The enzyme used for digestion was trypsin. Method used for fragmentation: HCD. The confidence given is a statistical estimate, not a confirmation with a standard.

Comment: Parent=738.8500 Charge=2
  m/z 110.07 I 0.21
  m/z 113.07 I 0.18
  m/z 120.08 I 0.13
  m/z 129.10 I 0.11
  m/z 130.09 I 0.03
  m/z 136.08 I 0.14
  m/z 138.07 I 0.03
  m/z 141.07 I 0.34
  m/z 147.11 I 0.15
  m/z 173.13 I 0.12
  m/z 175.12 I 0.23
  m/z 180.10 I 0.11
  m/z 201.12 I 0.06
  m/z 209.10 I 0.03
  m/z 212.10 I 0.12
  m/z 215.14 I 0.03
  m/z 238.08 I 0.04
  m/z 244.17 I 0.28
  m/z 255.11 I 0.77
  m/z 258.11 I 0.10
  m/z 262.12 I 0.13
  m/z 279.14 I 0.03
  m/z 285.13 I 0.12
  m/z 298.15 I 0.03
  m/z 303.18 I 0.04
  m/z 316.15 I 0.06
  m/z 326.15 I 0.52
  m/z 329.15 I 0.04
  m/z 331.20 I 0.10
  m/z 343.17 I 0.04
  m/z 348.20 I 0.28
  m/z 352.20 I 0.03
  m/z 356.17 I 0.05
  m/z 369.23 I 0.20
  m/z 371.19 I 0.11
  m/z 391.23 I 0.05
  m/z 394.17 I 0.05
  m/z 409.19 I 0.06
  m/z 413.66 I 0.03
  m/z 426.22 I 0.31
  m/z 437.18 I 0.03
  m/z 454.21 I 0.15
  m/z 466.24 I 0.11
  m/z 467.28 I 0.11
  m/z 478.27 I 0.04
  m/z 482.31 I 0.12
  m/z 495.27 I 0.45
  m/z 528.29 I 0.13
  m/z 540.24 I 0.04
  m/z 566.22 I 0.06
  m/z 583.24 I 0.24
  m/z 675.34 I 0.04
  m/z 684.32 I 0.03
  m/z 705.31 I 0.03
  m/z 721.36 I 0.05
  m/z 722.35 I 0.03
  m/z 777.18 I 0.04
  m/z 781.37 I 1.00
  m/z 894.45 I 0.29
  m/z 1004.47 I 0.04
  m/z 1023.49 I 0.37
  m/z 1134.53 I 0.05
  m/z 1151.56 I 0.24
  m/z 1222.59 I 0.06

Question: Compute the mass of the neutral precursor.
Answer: The calculation (m/z − 1.00728) × 2 returns 1475.685 Da.

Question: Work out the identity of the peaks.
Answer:
113.07,a1
136.08,imm. Y
141.07,b1
175.12,y1
238.08,b2-NH3
255.11,b2
258.11,internal QE
298.15,a3
303.18,y2
326.15,b3
329.15,internal AQE
371.19,internal QEL
437.18,b4-NH3
454.21,b4
466.24,y3
566.22,b5-NH3
583.24,b5
684.32,y5
781.37,y6
894.45,y7
1023.49,y8
1134.53,y9-NH3
1151.56,y9
1222.59,y10

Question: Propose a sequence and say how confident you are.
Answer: [Carbamyl]-PNAQELPSMYQR [secure]

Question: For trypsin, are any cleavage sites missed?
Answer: No missed cleavages.